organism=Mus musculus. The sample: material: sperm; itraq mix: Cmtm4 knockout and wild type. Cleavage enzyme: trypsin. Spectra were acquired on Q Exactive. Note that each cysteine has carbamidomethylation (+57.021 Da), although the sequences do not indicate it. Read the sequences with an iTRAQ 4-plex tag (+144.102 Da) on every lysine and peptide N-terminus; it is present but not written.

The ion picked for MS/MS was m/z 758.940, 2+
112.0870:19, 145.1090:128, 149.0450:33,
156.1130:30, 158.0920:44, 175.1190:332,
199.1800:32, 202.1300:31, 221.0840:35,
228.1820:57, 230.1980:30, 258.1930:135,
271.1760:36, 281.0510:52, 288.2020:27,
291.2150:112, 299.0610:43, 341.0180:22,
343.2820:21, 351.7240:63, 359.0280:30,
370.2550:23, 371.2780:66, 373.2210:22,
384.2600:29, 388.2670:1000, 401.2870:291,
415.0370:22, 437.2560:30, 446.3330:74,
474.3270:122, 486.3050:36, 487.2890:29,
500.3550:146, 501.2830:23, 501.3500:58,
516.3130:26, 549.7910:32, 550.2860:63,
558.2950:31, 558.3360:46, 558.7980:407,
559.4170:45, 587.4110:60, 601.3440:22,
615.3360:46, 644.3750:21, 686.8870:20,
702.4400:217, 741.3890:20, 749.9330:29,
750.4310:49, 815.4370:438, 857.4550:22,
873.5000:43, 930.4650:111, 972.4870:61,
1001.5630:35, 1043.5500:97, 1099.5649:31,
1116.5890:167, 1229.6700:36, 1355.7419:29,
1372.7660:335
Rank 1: GKLDGNQDLIR
Match confidence: almost certain
PTMs: only the fixed ones | Formula: C59[13C]6H113N19[15N]2O20 | Bonds covered: 9 of 10 | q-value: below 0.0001 | Protein's organism: Mus musculus | Observed mass: 1515.865 Da | Residues the ladder does not order: G5-N6
What each peak is: 112.0870 immonium R-NH3, 145.1090 intact tag, 158.0920 y1-NH3, 175.1190 y1, 202.1300 b1, 271.1760 y2-NH3, 288.2020 y2, 384.2600 y3-NH3, 401.2870 y3, 437.2560 b6^2, 446.3330 a2, 474.3270 b2, 501.2830 b7^2, 516.3130 y4, 549.7910 b8-H2O^2, 550.2860 b8-NH3^2, 558.3360 int KLDG, 558.7980 b8^2, 559.4170 a3, 587.4110 b3, 615.3360 b9^2, 644.3750 y5, 702.4400 b4, 741.3890 y6-NH3, 749.9330 prec-H2O^2, 750.4310 prec-NH3^2, 815.4370 y7, 873.5000 b6, 930.4650 y8, 1001.5630 b7, 1043.5500 y9, 1099.5649 b8-NH3, 1116.5890 b8, 1229.6700 b9